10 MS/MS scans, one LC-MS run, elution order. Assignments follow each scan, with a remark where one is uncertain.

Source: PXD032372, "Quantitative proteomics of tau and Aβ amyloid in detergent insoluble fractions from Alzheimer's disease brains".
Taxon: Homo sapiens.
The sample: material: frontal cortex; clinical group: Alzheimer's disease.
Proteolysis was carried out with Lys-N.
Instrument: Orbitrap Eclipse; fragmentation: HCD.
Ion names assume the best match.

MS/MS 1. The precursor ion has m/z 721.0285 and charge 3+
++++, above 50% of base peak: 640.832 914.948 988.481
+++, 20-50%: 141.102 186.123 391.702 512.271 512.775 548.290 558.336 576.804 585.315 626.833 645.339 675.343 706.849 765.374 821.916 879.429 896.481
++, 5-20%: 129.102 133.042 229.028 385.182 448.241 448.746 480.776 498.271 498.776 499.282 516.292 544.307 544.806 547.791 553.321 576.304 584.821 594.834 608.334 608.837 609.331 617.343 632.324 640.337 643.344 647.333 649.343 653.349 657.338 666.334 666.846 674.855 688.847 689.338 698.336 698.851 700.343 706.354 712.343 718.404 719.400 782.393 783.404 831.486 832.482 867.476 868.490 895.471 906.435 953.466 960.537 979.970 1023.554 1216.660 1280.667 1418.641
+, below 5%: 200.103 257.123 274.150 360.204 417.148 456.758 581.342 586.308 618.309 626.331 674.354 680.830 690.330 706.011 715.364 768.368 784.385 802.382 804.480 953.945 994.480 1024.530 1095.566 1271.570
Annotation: y2-H2O 200.103, internal AAN 257.123, y5 558.336, y12^2 657.338, y14^2 765.374, b14^2 802.382, y15^2 821.916, y16^2 879.429, y17-NH3^2 906.435, y17^2 914.948, y18-NH3^2 979.970, y18^2 988.481
Putative peptide: K[Carbamidomethyl]FADLSEAANRNNDALRQA, probability 0.25 / [Carbamidomethyl]-KFADLSEAANRNNDALRQA, probability 0.15
Too few site-determining ions to place the modification firmly.

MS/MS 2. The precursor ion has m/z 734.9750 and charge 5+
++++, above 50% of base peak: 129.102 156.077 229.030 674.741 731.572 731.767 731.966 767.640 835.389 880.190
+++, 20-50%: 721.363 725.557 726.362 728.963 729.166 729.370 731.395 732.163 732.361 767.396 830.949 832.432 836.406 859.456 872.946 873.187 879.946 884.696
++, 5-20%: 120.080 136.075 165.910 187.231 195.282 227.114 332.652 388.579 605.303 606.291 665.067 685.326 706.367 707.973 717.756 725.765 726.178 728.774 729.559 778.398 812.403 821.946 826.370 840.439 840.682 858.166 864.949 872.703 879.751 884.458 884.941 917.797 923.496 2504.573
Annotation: imm. F 120.080, imm. Y 136.075, y1 156.077, y2 227.114, y5 605.303, prec-NH3^5 731.572, prec-NH3^5 M+1 731.767, prec-NH3^5 M+2 731.966, prec-NH3^5 M+3 732.163, b15-H2O^2 821.946, b15^2 830.949, y16^2 835.389, b16^2 859.456, b17^2 923.496
Putative peptide: KGR[Dimethyl]GLSLSRFSWGAEGQRPGFGYGGRASDYKSAH, probability 0.15 / KGRGLSLSR[Dimethyl]FSWGAEGQRPGFGYGGRASDYKSAH, probability 0.15
Too few site-determining ions to place the modification firmly.

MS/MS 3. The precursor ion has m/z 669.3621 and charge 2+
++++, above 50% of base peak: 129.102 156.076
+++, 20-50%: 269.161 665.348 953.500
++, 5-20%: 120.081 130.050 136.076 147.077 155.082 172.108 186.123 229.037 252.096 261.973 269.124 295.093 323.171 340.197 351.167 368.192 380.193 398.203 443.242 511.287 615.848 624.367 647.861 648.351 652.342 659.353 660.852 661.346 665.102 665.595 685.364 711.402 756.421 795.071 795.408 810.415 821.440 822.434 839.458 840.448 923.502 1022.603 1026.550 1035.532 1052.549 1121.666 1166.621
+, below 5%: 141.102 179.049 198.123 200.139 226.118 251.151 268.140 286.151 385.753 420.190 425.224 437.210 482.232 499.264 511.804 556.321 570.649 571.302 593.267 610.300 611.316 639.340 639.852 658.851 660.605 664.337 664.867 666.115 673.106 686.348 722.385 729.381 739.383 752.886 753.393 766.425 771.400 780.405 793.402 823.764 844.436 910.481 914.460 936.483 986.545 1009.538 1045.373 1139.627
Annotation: y1 156.076, b1 172.108, y2-H2O 251.151, b2-H2O 268.140, b2-NH3 269.124, y2 269.161, b2 286.151, b3-NH3 368.192, y3-H2O 380.193, y3 398.203, b4-NH3 482.232, b4 499.264, y4 511.287, y5 624.367, prec-NH3^2 660.852, y6 711.402, b7-NH3 810.415, y7-NH3 822.434, y7 839.458, b8-NH3 923.502, y8-NH3 936.483, y8 953.500, y10 1166.621
Putative peptide: [Carbamyl]-KNVNQSLLELH, probability 0.90
Error: -0.2 ppm
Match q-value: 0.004
Residues the ladder does not order: none

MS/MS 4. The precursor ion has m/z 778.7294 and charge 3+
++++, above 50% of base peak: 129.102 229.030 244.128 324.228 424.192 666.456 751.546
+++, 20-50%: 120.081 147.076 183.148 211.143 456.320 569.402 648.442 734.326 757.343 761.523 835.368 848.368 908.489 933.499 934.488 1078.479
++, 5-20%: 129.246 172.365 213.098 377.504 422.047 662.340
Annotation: imm. F 120.081, b2^2 129.102, y1 213.098, internal PLI 324.228, y3 424.192, y5 734.326, y6 835.368, b8 933.499
Putative peptide: KKLGTEEFPLIDQTFYPNH[Carbamidomethyl], probability 0.40

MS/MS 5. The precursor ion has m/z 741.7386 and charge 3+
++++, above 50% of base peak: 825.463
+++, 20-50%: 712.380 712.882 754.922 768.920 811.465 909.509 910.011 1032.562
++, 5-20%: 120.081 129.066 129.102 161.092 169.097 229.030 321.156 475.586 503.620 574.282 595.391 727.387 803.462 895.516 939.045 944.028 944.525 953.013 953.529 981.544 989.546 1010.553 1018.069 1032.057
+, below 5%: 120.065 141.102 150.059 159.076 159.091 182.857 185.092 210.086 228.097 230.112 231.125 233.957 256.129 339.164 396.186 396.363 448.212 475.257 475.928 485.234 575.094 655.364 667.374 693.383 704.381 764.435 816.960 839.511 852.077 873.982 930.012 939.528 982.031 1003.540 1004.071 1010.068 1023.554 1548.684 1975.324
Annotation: none made
Putative peptide: no confident match

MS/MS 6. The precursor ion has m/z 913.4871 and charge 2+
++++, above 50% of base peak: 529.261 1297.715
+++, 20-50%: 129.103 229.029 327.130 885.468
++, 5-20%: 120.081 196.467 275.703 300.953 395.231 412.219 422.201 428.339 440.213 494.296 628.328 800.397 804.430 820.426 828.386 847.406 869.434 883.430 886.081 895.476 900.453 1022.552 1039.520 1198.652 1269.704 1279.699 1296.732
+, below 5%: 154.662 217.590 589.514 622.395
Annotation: internal PGGD 327.130, internal PPTV 395.231, internal PGGDL 440.213, internal PPTVV 494.296, y6 529.261, y7 628.328, b7 804.430, y11 1022.552, b11 1198.652, b12-H2O 1279.699, b12 1297.715
Putative peptide: KVGIN[Deamidated]YQPPTVVPGGDLA, probability 0.40 / KVGINYQ[Deamidated]PPTVVPGGDLA, probability 0.15
Too few site-determining ions to place the modification firmly.

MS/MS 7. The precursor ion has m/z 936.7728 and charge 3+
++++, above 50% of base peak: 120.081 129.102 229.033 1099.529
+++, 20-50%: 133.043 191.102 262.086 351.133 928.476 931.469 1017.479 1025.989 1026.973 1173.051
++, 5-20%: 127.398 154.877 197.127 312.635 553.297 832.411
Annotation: imm. F 120.081, imm. C(cam) 133.043, y2 191.102, internal C[Carbamidomethyl]T 262.086, y3 351.133, b17^2 832.411, b21-NH3^2 1017.479, b21^2 1025.989, b22^2 1099.529, b23^2 1173.051
Putative peptide: KHTGPGILSM[Oxidation]ANAGPNTN[Deamidated]GSQFFIC[Carbamidomethyl]TA, probability 0.45

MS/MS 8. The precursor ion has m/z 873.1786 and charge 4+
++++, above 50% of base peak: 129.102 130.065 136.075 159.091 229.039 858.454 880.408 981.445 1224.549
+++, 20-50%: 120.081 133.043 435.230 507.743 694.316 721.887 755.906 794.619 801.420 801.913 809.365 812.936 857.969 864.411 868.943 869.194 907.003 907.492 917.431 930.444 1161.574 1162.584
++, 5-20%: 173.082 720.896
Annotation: imm. C(cam) 133.043, imm. Y 136.075, imm. W 159.091, y11^2 694.316, b14^2 801.420, y6 809.365, b15^2 857.969, prec-NH3^4 868.943, prec-NH3^4 M+1 869.194, y7 880.408, b16^2 907.492, y8 981.445, y10 1224.549
Putative peptide: KVVVSN[Deamidated]RLVTSPC[Carbamidomethyl]C[Carbamidomethyl]IVTSTYGWTANM[Oxidation]ERIM, probability 0.50 / KVVVSN[Deamidated]RLVTSPC[Carbamidomethyl]C[Carbamidomethyl]IVTSTYGWTANMERIM[Oxidation], probability 0.25
Too few site-determining ions to place the modification firmly.

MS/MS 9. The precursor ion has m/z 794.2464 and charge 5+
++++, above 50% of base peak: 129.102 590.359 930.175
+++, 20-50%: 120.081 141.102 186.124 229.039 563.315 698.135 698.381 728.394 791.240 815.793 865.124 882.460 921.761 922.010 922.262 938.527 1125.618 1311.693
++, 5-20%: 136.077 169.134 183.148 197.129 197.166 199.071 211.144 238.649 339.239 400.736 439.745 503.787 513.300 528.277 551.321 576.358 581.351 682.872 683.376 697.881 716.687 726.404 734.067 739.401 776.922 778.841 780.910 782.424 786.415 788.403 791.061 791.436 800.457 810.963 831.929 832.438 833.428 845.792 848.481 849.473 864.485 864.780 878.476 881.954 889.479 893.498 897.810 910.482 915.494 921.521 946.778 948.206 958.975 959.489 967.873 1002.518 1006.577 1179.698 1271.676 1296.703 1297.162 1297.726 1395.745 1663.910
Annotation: b2-NH3 211.144, internal PIK 339.239, y7^2 400.736, b4 513.300, y10^2 563.315, b11-H2O^2 581.351, b11^2 590.359, b7 728.394, y7 800.457, y23^3 845.792, b24^3 848.481, y25^3 897.810, y8 915.494, b9-NH3 921.521, y26^3 930.175, b9 938.527, b27^3 948.206, y27^3 967.873, y10 1125.618, b11 1179.698, y24^2 1296.703, y12 1311.693
Putative peptide: KVLD[Carbamidomethyl]SGAPIKIPVGPETLGRIMNVIGEPIDERGPIKT, probability 0.25 / [Carbamidomethyl]-KVLDSGAPIKIPVGPETLGRIMNVIGEPIDERGPIKT, probability 0.05 / K[Carbamidomethyl]VLDSGAPIKIPVGPETLGRIMNVIGEPIDERGPIKT, probability 0.05
Too few site-determining ions to place the modification firmly.

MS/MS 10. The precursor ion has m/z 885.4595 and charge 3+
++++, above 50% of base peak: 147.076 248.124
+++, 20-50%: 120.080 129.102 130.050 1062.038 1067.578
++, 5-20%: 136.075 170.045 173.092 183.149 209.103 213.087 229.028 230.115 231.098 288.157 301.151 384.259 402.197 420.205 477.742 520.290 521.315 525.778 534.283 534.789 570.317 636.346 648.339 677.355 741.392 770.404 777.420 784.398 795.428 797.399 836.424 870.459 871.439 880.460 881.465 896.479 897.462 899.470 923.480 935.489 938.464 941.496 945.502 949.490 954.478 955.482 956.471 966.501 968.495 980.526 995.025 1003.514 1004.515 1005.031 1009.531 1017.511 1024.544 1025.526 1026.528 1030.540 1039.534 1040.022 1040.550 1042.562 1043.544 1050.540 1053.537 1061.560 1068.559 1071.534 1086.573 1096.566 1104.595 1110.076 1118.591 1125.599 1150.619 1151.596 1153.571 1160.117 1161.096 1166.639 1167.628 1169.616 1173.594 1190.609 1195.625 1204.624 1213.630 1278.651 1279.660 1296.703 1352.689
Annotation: imm. F 120.080, y1-NH3 130.050, y1 147.076, internal TA 173.092, internal HA 209.103, y2-H2O 230.115, y2-NH3 231.098, y2 248.124, y3-H2O 301.151, b3 384.259, y4-H2O 402.197, y4 420.205, b8^2 477.742, b4 521.315, b9-NH3^2 525.778, b9^2 534.283, b9^2 M+1 534.789, b5 636.346, b11^2 648.339, y7 741.392, y17-H2O^2 870.459, b7 897.462, y9-H2O 923.480, y9 941.496, b8 954.478, b8 M+1 955.482, b18-NH3^2 1017.511, y10-H2O 1024.544, y10-NH3 1025.526, y10 1042.562, b9-NH3 1050.540, b19^2 1061.560, b9 1067.578, b10 1166.639, b22-NH3^2 1195.625, b11-NH3 1278.651, b11-NH3 M+1 1279.660, b12 1352.689
Putative peptide: [Carbamyl]-KVIHDNFGIVEGLM[Oxidation]TTVHAITATQ, probability 0.50 / K[Carbamyl]VIHDNFGIVEGLM[Oxidation]TTVHAITATQ, probability 0.20
Too few site-determining ions to place the modification firmly.